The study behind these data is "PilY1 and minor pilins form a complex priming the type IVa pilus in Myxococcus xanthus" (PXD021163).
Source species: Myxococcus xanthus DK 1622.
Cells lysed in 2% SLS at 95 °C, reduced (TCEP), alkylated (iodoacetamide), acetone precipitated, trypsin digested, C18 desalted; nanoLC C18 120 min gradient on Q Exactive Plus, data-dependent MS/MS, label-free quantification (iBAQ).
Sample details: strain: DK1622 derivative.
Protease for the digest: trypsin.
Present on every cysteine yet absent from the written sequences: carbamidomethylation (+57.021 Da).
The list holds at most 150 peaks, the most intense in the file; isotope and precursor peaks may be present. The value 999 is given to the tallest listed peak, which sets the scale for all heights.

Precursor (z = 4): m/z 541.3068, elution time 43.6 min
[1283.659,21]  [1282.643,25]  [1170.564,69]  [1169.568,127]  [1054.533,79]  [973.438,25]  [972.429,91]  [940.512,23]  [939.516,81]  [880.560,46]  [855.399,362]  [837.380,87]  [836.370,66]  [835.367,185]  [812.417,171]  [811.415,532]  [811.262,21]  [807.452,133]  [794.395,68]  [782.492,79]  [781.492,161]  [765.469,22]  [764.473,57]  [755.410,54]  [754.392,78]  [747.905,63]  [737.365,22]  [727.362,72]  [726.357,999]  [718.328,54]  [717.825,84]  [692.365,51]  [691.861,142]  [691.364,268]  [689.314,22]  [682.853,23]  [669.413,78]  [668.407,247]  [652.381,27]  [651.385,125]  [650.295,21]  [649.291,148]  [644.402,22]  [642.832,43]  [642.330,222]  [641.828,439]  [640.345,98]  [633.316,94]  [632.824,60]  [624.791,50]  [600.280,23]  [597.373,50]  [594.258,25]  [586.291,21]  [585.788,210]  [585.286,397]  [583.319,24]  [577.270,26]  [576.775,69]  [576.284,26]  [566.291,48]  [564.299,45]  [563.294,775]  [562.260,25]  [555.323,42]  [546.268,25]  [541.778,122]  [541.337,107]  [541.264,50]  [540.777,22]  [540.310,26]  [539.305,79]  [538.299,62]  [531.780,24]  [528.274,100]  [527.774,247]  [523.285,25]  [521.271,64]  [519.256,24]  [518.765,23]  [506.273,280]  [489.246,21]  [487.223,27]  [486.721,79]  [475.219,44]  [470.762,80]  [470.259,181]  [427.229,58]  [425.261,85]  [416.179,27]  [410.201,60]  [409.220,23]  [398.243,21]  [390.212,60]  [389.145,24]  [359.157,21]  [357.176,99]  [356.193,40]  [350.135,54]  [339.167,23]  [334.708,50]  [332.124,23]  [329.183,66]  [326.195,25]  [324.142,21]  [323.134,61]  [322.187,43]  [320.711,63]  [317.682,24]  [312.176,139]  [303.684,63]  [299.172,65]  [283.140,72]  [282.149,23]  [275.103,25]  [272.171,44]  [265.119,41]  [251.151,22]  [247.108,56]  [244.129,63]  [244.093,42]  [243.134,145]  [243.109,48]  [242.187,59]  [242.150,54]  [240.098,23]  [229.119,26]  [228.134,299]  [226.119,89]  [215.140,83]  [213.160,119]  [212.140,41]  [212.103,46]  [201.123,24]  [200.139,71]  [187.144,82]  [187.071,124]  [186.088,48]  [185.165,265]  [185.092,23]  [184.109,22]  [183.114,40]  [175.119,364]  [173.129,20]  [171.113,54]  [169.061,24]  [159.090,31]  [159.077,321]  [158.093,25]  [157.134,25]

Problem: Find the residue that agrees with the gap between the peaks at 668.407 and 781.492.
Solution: The interval measures 113.085 and matches leucine or isoleucine (L/I), residue mass 113.084.

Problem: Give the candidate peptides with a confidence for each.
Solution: LKLQNALVIDDKGNTNLHR
Chance of being right: 0.99
Other possibilities: none

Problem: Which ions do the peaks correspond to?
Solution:
ion	m/z
y1-NH3	158.09
y1	175.12
b2	242.19
internal NAL	299.17
y2	312.18
b6-NH3(2+)	326.20
internal TNL	329.18
b6(2+)	334.71
internal LQN	356.19
internal DDK	359.16
internal NALV	398.24
internal DDKG	416.18
y3	425.26
internal LQNA	427.23
y8(2+)	470.26
y8(2+)+i	470.76
y9-H2O(2+)	518.77
y9-NH3(2+)	519.26
y9(2+)	527.77
y9(2+)+i	528.27
y4	539.31
y4+i	540.31
y10-H2O(2+)	576.28
y10-NH3(2+)	576.78
y10(2+)	585.29
y10(2+)+i	585.79
y10(2+)+2i	586.29
b5	597.37
y11-H2O(2+)	632.82
y11-NH3(2+)	633.32
y5	640.35
y11(2+)	641.83
y11(2+)+i	642.33
y11(2+)+2i	642.83
b6-NH3	651.39
b6	668.41
b6+i	669.41
y12-NH3(2+)	682.85
y12(2+)	691.36
y12(2+)+i	691.86
y12(2+)+2i	692.37
y6-NH3	737.37
y13(2+)	747.91
y6	754.39
b7-NH3	764.47
b7-NH3+i	765.47
b7	781.49
b7+i	782.49
y7-NH3	794.40
y7	811.42
y7+i	812.42
b8	880.56
y8	939.52
y8+i	940.51
y9	1054.53
y10	1169.57
y10+i	1170.56
y11	1282.64
Probable second peptide in the scan: GGLEYGPSFR (2+, m/z 541.77): b3 228.13, y2 322.19, b4 357.18, y3 409.22, y4 506.27, y5 563.29, y6 726.36, y7 855.40